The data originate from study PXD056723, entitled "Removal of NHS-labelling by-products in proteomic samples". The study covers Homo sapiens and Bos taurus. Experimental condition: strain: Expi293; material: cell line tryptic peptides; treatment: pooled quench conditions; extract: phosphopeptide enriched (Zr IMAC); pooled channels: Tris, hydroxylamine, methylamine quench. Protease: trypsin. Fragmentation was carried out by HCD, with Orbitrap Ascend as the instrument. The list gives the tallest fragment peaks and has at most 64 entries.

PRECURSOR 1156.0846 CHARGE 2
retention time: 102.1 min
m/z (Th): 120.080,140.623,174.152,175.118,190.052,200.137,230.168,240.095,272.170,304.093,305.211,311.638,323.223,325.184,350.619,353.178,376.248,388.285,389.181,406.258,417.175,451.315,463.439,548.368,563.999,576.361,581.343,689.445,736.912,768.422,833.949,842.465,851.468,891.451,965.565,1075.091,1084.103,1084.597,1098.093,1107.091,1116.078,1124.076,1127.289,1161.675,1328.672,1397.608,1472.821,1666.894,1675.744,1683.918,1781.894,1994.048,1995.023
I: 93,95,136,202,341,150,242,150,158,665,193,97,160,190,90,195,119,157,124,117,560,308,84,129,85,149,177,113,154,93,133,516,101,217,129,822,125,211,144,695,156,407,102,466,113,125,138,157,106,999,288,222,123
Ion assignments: 190.052: b1, 240.095: b2-CH4SO, 304.093: b2, 305.211: whole tag, 325.184: internal LPN, 353.178: b3-CH4SO, 389.181: a3, 417.175: b3, 451.315: y1, 736.912: y10-H3PO4++, 842.465: y12-H3PO4++, 891.451: y12++, 965.565: y5, 1107.091: precursor-H3PO4++, 1124.076: precursor-CH4SO++, 1161.675: y7, 1328.672: y8, 1472.821: y10-H3PO4, 1683.918: y12-H3PO4, 1781.894: y12
Call: (ac)-M(ox)NLLPNIES(ph)PVTRQEK(tmtpro)
Posterior probability: 99%
Elemental formula: C90[13C]7H165N24[15N]2O34PS; Calculated mass: 2310.1615 Da; Matched intensity: 57%; Species: Homo sapiens; Stretches of unproven order: P5-E8, P10-V11, T12-E15